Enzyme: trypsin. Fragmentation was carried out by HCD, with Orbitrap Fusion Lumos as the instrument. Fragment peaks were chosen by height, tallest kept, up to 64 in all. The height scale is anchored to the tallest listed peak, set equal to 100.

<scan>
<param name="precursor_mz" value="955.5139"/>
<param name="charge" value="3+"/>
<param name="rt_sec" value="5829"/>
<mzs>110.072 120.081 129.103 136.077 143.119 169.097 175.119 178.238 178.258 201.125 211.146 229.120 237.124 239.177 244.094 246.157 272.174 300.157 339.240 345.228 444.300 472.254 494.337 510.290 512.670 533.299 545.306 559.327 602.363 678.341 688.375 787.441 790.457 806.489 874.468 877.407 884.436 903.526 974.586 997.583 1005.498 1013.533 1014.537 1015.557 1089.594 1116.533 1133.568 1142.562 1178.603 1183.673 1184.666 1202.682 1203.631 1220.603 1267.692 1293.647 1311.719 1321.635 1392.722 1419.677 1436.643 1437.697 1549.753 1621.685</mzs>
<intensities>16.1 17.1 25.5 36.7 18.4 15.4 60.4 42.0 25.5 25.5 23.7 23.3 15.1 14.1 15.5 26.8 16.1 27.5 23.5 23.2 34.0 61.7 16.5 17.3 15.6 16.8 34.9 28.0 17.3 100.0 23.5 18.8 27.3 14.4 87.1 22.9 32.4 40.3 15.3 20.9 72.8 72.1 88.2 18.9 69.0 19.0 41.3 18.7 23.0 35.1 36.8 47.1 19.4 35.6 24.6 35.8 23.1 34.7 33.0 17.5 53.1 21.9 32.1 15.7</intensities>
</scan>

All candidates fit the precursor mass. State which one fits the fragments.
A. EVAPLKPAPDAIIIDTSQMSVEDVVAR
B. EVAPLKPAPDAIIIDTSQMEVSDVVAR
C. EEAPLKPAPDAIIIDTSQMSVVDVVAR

A, peptide EVAPLKPAPDAIIIDTSQMSVEDVVAR.

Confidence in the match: fairly high, 90%
Peak annotations: 169.097 -> int AP, 175.119 -> y1, 201.125 -> a2, 211.146 -> int PL, 229.120 -> b2, 246.157 -> y2, 300.157 -> b3, 339.240 -> int PLK, 345.228 -> y3, 444.300 -> y4, 510.290 -> b5, 545.306 -> b11^2, 559.327 -> y5, 688.375 -> y6, 787.441 -> y7, 806.489 -> b8, 874.468 -> y8, 903.526 -> b9, 1005.498 -> y9, 1089.594 -> b11, 1116.533 -> y10-NH3, 1133.568 -> y10, 1184.666 -> b12-H2O, 1202.682 -> b12, 1220.603 -> y11, 1321.635 -> y12, 1419.677 -> y13-NH3, 1436.643 -> y13, 1549.753 -> y14